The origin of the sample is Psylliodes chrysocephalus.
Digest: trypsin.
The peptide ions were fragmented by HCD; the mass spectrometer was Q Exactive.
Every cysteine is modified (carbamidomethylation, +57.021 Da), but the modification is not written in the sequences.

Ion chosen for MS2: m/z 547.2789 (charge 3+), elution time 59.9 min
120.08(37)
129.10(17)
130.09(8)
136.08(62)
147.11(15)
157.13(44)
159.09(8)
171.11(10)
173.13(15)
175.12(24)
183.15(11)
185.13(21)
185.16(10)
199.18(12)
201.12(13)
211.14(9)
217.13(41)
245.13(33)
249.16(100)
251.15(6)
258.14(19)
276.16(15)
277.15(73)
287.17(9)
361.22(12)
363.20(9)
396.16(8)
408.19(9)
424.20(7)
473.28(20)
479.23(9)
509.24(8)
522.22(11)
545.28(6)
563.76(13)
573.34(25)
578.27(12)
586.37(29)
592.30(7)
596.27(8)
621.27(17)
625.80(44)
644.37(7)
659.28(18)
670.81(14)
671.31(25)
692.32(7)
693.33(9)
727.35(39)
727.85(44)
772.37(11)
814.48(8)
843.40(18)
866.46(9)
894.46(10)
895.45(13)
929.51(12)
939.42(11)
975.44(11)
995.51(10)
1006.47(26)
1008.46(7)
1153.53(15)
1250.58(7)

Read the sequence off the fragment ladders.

Precursor record: m/z 547.2789 | charge 3+ | neutral mass 1638.815 Da.

Starting from water plus a proton (19.018), the y series reads from the C-terminus:
y1 147.11: +128.09 = K
y2 276.16: +129.05 = E
y4 522.22: +246.06 = perhaps D + M (order unknown)
y5 659.28: +137.06 = H
y6 772.37: +113.09 = L/I
y7 843.40: +71.03 = A
y8 1006.47: +163.07 = Y
y9 1153.53: +147.06 = F
y10 1250.58: +97.05 = P
Spacing between the final y ion and MH+: 389.24 = a gap, left open

Result: [389.24]PFYALH[246.06]EK, incomplete where a mass is shown. Mass does not tell L from I, so L stands for either.

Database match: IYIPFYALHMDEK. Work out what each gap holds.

IYI accounts for the 389.24 gap (calc. 389.231).
MD accounts for the 246.06 gap (calc. 246.067).
Its calculated mass is 1638.812 Da, and the precursor gives 1638.815.

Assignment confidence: near certain, 99%
Matched peaks: 120.08 [Imm-F]; 129.10 [y1-H2O]; 130.09 [y1-NH3]; 136.08 [Imm-Y]; 147.11 [y1]; 249.16 [a2]; 258.14 [y2-H2O]; 276.16 [y2]; 277.15 [b2]; 408.19 [internal PFY]; 479.23 [internal PFYA]; 522.22 [y4]; 625.80 [y10(2+)]; 659.28 [y5]; 772.37 [y6]; 843.40 [y7]; 1006.47 [y8]; 1153.53 [y9]; 1250.58 [y10]